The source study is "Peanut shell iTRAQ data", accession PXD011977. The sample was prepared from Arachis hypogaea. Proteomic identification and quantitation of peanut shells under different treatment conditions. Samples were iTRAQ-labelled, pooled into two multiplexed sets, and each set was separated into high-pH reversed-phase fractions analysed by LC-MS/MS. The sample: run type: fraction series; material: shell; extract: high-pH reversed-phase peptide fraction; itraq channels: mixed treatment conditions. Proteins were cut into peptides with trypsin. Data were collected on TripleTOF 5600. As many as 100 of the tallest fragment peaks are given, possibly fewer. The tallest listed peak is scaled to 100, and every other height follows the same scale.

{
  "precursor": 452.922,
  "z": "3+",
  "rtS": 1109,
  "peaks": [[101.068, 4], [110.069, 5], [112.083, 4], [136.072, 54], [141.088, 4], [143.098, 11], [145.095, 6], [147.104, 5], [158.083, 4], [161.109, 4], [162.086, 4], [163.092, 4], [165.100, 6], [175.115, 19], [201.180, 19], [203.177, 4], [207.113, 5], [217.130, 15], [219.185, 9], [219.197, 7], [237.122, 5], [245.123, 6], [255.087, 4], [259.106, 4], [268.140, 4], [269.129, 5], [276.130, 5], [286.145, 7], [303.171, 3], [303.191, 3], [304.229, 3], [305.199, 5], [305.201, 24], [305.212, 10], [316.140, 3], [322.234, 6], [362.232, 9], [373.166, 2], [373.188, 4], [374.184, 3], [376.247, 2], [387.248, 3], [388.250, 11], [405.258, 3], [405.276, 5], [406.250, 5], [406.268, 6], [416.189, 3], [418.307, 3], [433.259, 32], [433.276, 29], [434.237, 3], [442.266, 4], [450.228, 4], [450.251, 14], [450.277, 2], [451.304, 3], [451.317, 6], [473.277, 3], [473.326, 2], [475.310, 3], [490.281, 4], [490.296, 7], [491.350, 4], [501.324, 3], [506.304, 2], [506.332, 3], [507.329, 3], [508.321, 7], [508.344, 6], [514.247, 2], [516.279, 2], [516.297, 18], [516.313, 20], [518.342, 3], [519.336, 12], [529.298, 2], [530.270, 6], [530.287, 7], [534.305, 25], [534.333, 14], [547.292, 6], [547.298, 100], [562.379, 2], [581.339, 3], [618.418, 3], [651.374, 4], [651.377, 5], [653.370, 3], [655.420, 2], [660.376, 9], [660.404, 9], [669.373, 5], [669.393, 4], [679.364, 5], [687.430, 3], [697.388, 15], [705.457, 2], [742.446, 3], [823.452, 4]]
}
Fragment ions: y4 = 547.298, b1 = 433.276, b2-18 = 516.313, b3 = 697.388, y3 = 450.251, whole tag = 305.212, y4-17 = 530.270, a1 = 405.276, a3 = 669.393, y6 = 823.452, int PFQ = 373.188, a2 = 506.332
Peptide candidates:
1. (itraq8)-QTYIPFQR, probability 0.90
Monoisotopic mass: 1355.7504 Da | Share of listed intensity explained: 27% | Backbone bonds with an ion: 5 of 7 | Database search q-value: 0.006 | Observed mass: 1355.744 Da